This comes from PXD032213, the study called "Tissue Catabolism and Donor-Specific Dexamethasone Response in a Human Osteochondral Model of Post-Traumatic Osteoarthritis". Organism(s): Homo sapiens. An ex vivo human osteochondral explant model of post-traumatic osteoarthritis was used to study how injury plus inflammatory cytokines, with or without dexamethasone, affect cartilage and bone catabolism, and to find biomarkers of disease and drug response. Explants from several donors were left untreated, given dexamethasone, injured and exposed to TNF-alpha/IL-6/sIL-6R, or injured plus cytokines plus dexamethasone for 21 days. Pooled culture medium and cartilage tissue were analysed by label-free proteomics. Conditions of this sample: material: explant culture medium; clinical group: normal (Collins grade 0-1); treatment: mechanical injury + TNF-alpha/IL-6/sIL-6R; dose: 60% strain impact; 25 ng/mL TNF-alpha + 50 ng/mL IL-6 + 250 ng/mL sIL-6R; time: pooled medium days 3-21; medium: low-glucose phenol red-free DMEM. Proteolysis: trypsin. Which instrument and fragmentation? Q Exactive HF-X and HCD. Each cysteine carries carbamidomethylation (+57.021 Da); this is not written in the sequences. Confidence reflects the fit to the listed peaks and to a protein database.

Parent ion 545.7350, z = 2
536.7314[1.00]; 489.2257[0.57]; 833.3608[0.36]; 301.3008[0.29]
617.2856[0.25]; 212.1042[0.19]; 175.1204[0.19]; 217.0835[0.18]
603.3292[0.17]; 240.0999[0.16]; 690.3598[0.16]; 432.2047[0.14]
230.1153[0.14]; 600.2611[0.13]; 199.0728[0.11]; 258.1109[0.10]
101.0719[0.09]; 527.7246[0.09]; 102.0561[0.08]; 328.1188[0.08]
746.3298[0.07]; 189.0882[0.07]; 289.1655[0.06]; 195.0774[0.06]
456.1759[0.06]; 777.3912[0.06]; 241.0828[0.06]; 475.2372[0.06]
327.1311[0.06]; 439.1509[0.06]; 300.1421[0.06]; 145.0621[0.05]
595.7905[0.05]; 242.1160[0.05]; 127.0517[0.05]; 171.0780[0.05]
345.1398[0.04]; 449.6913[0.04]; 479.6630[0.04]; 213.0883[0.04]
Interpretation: QESEQGPCR
Match probability: 99%
Other possibilities: none in contention
PTMs: only the fixed ones; Calculated monoisotopic mass: 1089.4509 Da; Source protein: Insulin-like growth factor-binding protein 5 (IGFBP5, P24593); Organism: Homo sapiens; Order not shown by the fragments: Q1-E2, P7-C8
Assignments:
536.7314[1.00] = precursor-H2O++; 489.2257[0.57] = y4; 833.3608[0.36] = y7; 301.3008[0.29] = ?
617.2856[0.25] = y5; 212.1042[0.19] = ?; 175.1204[0.19] = y1; 217.0835[0.18] = internal-ES
603.3292[0.17] = ?; 240.0999[0.16] = b2-H2O; 690.3598[0.16] = ?; 432.2047[0.14] = y3
230.1153[0.14] = a2; 600.2611[0.13] = y5-NH3; 199.0728[0.11] = internal-ES-H2O; 258.1109[0.10] = b2
101.0719[0.09] = a1; 527.7246[0.09] = ?; 102.0561[0.08] = imm E; 328.1188[0.08] = b3-NH3
746.3298[0.07] = y6; 189.0882[0.07] = internal-ES-CO; 289.1655[0.06] = ?; 195.0774[0.06] = ?
456.1759[0.06] = b4-H2O; 777.3912[0.06] = ?; 241.0828[0.06] = b2-NH3; 475.2372[0.06] = ?
327.1311[0.06] = b3-H2O; 439.1509[0.06] = ?; 300.1421[0.06] = ?; 145.0621[0.05] = ?
595.7905[0.05] = ?; 242.1160[0.05] = ?; 127.0517[0.05] = ?; 171.0780[0.05] = ?
345.1398[0.04] = b3; 449.6913[0.04] = ?; 479.6630[0.04] = ?; 213.0883[0.04] = ?